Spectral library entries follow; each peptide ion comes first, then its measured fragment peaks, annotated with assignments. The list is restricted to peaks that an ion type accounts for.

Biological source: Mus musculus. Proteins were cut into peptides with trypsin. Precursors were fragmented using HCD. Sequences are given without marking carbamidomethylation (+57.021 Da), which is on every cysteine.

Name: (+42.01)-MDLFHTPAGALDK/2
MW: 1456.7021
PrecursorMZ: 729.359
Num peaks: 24
110.071 76 imm H
120.081 100 imm F
129.102 94 y1-H2O+
130.086 39 y1-NH3+
147.113 64 y1+
174.058 21 b1+
185.129 25 internal-AL
201.123 36 internal-DL-CO
226.118 21 internal-PAG
229.118 22 internal-DL
262.140 47 y2+
289.085 44 b2+
374.174 34 a3+
375.223 21 y3+
402.167 58 b3+
446.237 26 y9-H2O++
455.244 25 y9++
671.372 95 y7+
686.293 31 b5+
720.348 26 prec-H2O++
772.419 58 y8+
787.341 40 b6+
909.477 51 y9+
1056.545 24 y10+
Confidence: 99%

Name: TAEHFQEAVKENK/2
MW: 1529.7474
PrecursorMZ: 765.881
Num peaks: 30
110.071 51 imm H
129.102 79 y1-H2O+
145.097 22 a2+
147.113 27 y1+
173.092 25 b2+
244.130 22 y2-NH3+
261.155 86 y2+
267.108 26 internal-EH
372.184 41 y3-H2O+
390.198 47 y3+
411.199 40 a4+
439.194 66 b4+
518.293 62 y4+
558.267 25 a5+
586.259 57 b5+
606.811 22 y10-NH3++
615.318 100 y10++
617.362 21 y5+
679.835 34 y11++
688.398 26 y6+
692.829 24 b12++
714.315 36 b6+
756.870 36 prec-H2O++
757.367 55 prec-NH3++
843.367 24 b7+
914.395 51 b8+
928.468 22 y8-NH3+
945.496 36 y8+
1013.465 67 b9+
1092.567 73 y9+
Confidence: 99%

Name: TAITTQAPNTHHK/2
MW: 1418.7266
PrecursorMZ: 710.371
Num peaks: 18
110.072 61 imm H
129.102 64 y1-H2O+
130.086 22 y1-NH3+
145.097 29 a2+
147.113 39 y1+
173.092 72 b2+
215.138 23 internal-IT
266.161 27 y2-H2O+
284.173 28 y2+
286.176 26 b3+
387.221 22 b4+
567.784 26 y10++
733.372 100 y6+
804.415 72 y7+
915.439 26 y8-NH3+
932.461 25 y8+
1033.523 42 y9+
1134.561 53 y10+
Confidence: 95%

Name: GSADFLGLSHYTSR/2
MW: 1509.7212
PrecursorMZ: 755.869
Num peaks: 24
110.071 15 imm H
120.081 25 imm F
136.075 13 imm Y
145.060 8 b2+
175.119 20 y1+
198.087 11 b3-H2O+
201.123 7 internal-LS
331.124 21 b4+
363.200 9 y3+
450.195 9 a5+
460.180 7 b5-H2O+
460.733 10 y8++
478.191 14 b5+
517.277 10 y9++
526.262 13 y4+
590.809 12 y10++
648.314 9 y11++
663.318 18 y5+
747.348 7 prec-NH3++
750.351 38 y6+
863.437 16 y7+
920.456 100 y8+
1033.542 35 y9+
1180.612 12 y10+
Confidence: 99%